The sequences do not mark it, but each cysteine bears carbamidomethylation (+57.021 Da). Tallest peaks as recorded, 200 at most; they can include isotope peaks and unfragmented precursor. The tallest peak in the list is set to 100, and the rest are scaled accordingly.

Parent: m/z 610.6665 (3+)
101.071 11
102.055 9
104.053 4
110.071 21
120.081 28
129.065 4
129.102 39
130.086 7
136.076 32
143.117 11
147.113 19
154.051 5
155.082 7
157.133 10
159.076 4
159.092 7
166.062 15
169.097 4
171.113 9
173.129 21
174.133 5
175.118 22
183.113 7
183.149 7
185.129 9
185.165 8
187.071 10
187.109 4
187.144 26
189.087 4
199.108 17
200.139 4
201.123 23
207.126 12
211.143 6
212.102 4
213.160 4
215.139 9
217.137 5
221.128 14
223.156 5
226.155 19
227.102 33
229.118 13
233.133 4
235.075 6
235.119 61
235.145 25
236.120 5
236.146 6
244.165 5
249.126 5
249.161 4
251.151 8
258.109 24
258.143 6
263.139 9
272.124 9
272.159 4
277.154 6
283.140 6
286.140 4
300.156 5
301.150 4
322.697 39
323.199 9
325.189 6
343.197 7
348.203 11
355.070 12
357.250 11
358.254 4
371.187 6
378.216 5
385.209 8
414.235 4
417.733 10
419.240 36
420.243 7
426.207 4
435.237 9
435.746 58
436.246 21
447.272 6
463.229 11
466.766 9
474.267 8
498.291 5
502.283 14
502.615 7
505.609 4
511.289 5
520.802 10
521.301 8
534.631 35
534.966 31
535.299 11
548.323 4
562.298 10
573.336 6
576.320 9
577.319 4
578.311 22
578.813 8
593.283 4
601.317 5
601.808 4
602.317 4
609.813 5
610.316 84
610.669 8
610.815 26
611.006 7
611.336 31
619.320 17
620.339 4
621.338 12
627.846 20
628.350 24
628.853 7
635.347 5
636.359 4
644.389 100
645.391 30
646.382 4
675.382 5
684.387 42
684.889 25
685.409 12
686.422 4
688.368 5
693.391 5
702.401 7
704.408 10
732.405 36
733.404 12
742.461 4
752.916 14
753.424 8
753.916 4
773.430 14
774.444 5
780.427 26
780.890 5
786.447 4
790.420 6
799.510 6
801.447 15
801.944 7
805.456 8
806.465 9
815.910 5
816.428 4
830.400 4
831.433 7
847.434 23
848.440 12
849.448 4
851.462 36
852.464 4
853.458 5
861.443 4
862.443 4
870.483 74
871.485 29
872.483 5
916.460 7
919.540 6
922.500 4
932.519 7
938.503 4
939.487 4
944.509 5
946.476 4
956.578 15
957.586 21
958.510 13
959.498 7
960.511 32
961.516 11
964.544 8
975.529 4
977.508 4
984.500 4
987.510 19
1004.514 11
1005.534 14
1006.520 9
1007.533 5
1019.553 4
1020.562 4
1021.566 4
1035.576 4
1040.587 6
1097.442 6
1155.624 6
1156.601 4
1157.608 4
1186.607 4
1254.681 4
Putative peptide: LDPHLVDGLPEPKPFR 0.99
Molecular formula: C85H132N22O23
Share of listed intensity explained: 44%
Bond coverage: 12 of 15
Observed mass: 1828.978 Da
Stretches of unproven order: L1-D2, P12-K13, P14-F15
Fragment annotation: y1 at 175.118, y3 at 419.240, y5 at 644.389, y5^2 at 322.697, y6 at 773.430, y7 at 870.483, y7^2 at 435.746, y9 at 1040.587, y9^2 at 520.802, y10 at 1155.624, y10^2 at 578.311, y11 at 1254.681, y11^2 at 627.846, y12^2 at 684.387, y13^2 at 752.916, y13^3 at 502.283, y14^2 at 801.447, y14^3 at 534.631, b2 at 229.118, b4 at 463.229, b5 at 576.320, b6 at 675.382, b8 at 847.434, b9 at 960.511, b11 at 1186.607, y6-H2O^2 at 378.216, y7-NH3 at 853.458, a2 at 201.123, a4 at 435.237, a5 at 548.323, a9 at 932.519, p^3 at 610.669, internal-VDG at 272.124, internal-DGL at 286.140, internal-PHL at 348.203, internal-LVDG at 385.209, internal-PHLV at 447.272, internal-PHLVD at 562.298, internal-PHLVDG at 619.320, imm E at 102.055, imm H at 110.071, imm F at 120.081, y5^2+i at 323.199, y3+i at 420.243, y7^2+i at 436.246, y13^3+i at 502.615, y9^2+i at 521.301, y14^3+i at 534.966, y14^3+2i at 535.299, b5+i at 577.319, y10^2+i at 578.813, p^3+i at 611.006, y11^2+i at 628.350, y11^2+2i at 628.853, y5+i at 645.391, y12^2+i at 684.889, y14^2+i at 801.944, b8+i at 848.440, b8+2i at 849.448, y7+i at 871.485, y7+2i at 872.483, b9+i at 961.516
Likely also present: ADALASTANFLK [z=2] - y1 at 147.113, b2 at 187.071, b3 at 258.109, y6 at 693.391, y7 at 780.427, y8 at 851.462, y9 at 964.544, y10 at 1035.576

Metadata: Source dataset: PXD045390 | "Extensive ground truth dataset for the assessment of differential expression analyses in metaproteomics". The peptides result from digestion with trypsin. The spectra come from Orbitrap Exploris 480, and fragmentation was by HCD.